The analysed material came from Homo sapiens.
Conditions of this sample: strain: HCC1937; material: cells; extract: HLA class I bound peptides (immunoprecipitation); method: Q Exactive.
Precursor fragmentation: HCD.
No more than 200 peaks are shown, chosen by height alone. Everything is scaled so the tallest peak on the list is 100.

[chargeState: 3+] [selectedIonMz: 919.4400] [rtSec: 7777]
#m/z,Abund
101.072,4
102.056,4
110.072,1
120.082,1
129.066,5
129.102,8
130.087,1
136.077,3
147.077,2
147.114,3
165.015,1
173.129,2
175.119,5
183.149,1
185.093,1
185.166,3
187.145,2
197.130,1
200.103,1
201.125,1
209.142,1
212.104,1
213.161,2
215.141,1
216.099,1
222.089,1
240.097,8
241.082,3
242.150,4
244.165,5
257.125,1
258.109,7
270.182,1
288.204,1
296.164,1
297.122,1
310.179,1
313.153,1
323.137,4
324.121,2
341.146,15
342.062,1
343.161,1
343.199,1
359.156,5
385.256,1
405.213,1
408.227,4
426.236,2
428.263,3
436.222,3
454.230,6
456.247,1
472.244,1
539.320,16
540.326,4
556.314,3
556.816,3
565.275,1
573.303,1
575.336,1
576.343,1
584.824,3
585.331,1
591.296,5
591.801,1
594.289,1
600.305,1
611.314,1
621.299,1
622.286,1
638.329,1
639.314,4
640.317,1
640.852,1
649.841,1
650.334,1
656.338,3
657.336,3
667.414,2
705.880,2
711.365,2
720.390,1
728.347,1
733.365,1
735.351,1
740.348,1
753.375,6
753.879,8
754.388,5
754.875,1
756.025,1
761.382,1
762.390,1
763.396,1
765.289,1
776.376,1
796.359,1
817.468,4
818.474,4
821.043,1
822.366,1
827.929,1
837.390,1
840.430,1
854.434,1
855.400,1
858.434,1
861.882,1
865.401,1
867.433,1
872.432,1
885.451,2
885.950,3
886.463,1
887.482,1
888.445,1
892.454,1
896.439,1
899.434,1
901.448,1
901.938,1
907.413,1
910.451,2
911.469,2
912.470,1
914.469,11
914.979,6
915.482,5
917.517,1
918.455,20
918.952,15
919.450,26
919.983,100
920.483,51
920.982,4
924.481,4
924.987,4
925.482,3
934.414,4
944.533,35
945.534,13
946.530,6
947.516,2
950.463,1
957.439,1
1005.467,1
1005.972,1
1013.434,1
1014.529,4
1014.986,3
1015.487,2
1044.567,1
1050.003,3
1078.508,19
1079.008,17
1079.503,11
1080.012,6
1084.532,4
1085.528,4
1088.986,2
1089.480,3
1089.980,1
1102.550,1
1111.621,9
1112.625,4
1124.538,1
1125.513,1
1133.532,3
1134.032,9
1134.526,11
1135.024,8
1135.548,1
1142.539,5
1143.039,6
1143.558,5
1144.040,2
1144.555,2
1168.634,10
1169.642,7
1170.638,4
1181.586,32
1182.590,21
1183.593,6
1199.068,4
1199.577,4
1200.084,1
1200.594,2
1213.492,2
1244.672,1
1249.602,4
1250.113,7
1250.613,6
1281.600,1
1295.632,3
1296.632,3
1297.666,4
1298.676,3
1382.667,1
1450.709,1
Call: EQTLQGAEEDEDLEGPPSYKPPTPK with an M+1 precursor, probable
PTMs: none
Formula: C119H183N29O46
Share of listed intensity explained: 35%
Source protein: Nectin-2 (NECTIN2, Q92692)
Location: 388-412
Order taken from the database: E1-Q2, A7-D10, E11-D12, S18-Y19, P21-T23
Identified fragments:
Q immonium	101.07
a(1)+	102.06
internal-GA	129.07
y(1)-H2O+	129.10
y(1)-NH3+	130.09
Y immonium	136.08
y(1)+	147.11
internal-PS	185.09
internal-TL-CO	187.15
internal-TL-H2O	197.13
internal-TL	215.14
b(2)-H2O+	240.10
b(2)-NH3+	241.08
internal-LQ	242.15
y(2)+	244.17
internal-QGA	257.13
b(2)+	258.11
b(3)-H2O+	341.15
internal-QTL	343.20
b(3)+	359.16
b(4)-H2O+	454.23
b(4)+	472.24
y(5)+	539.32
y(5)+ isotope	540.33
y(10)++	556.31
y(10)++ isotope	556.82
internal-PPSYK	573.30
y(11)++	584.82
y(11)++ isotope	585.33
b(5)+	600.31
b(6)-H2O+	639.31
b(6)-H2O+ isotope	640.32
y(6)+	667.41
y(13)++	705.88
y(15)++	827.93
y(8)+	917.52
y(18)-H2O++	1005.47
y(18)-H2O++ isotope	1005.97
y(19)++	1050.00
y(20)++	1078.51
y(20)++ isotope	1079.01
y(20)++ 2nd isotope	1079.50
y(20)++ 3rd isotope	1080.01
y(10)+	1111.62
y(10)+ isotope	1112.63
y(21)-H2O++	1133.53
y(21)-NH3++	1134.03
y(21)-NH3++ isotope	1134.53
y(21)-NH3++ 2nd isotope	1135.02
y(21)++	1142.54
y(21)++ isotope	1143.04
y(11)+	1168.63
y(11)+ isotope	1169.64
y(11)+ 2nd isotope	1170.64
y(22)++	1199.07
y(22)++ isotope	1199.58
y(22)++ 2nd isotope	1200.08
y(22)++ 3rd isotope	1200.59
b(11)-NH3+	1213.49
y(23)++	1249.60
y(23)++ isotope	1250.11
y(23)++ 2nd isotope	1250.61
y(12)+	1297.67
y(12)+ isotope	1298.68